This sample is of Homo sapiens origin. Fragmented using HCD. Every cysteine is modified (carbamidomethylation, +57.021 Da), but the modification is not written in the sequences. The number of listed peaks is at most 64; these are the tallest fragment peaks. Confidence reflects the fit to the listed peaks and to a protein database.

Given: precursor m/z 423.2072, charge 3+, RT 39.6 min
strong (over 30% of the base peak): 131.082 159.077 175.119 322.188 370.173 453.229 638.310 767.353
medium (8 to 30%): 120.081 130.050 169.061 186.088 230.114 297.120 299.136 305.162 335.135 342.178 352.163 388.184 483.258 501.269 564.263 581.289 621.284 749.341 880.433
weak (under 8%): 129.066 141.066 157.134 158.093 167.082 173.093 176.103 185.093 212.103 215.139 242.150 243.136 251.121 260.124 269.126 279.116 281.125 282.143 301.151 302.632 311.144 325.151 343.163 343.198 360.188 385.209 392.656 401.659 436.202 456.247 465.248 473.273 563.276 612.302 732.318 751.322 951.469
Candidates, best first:
1. SATGALEGQMFR (0.99)
Elemental formula: C53H86N16O18S; Error: -2.3 ppm; Matched intensity: 83%; Measured neutral mass: 1266.600 Da; Order taken from the database: S1-A2
Identified fragments: 638.310 is y5, 453.229 is y3, 370.173 is b5-H2O, 322.188 is y2, 131.082 is a2, 767.353 is y6, 159.077 is b2, 175.119 is y1, 388.184 is b5, 230.114 is int(ATG), 299.136 is b4-H2O, 483.258 is b6-H2O, 749.341 is y6-H2O, 581.289 is y4, 564.263 is y4-NH3, 621.284 is y5-NH3, 186.088 is int(GQ), 305.162 is y2-NH3, 501.269 is b6, 880.433 is y7, 120.081 is imm(F), 129.066 is int(GA), 243.136 is int(LE), 612.302 is b7-H2O, 436.202 is y3-NH3, 360.188 is a5, 473.273 is a6, 158.093 is y1-NH3, 251.121 is int(MF-CO), 563.276 is y4-H2O, 141.066 is b2-H2O, 212.103 is int(ATG-H2O), 951.469 is y8, 215.139 is int(LE-CO), 311.144 is y5-NH3(2+), 242.150 is int(GAL), 260.124 is b3, 343.198 is int(TGAL), 173.093 is int(AT), 279.116 is int(MF), 301.151 is int(ATGA)